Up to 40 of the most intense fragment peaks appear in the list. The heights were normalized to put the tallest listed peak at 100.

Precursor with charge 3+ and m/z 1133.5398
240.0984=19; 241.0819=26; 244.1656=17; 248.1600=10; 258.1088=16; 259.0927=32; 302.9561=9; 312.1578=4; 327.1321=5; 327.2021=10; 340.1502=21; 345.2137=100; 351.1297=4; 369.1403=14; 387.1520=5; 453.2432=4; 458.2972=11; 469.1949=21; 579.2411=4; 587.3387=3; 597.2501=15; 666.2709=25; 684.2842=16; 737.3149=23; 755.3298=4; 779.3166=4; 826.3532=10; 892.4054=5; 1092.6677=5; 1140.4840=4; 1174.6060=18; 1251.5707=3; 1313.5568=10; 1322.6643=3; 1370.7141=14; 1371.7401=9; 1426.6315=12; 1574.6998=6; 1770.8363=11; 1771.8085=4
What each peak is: y2 at 248.1600 | y3 at 345.2137 | y4 at 458.2972 | y5 at 587.3387 | y14 at 1770.8363 | y22++ at 1322.6643 | b3 at 340.1502 | b4 at 469.1949 | b5 at 597.2501 | b6 at 684.2842 | b7 at 755.3298 | b8 at 826.3532 | b11 at 1140.4840 | b22++ at 1251.5707 | y3-H2O at 327.2021 | b5-H2O at 579.2411 | b6-H2O at 666.2709 | b7-H2O at 737.3149 | a3 at 312.1578 | int EQ-H2O at 240.0984 | int EE-H2O at 241.0819 | int EQ at 258.1088 | int EE at 259.0927 | int EEQ-H2O at 369.1403 | int EEQ at 387.1520
Top hit: [Gln->pyro-Glu]-QVEEQSAAANEEVLFPFC[Carbamidomethyl]REPSYFEIPTK - 0.90
Formula: C153H224N36O50S; Precursor mass error: +4.8 ppm; From protein: Centrosomal protein of 170 kDa (CEP170, Q5SW79); Organism: Homo sapiens; Measured neutral mass: 3397.598 Da; Residues the ladder does not order: Q1-E3, A9-E11, E12-F15, P16-S22, Y23-F24, T28-K29

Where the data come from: Source species: Homo sapiens. Sample conditions: material: cell line; strain: HEYA8. The proteins had been digested by trypsin. MS/MS fragmentation: HCD.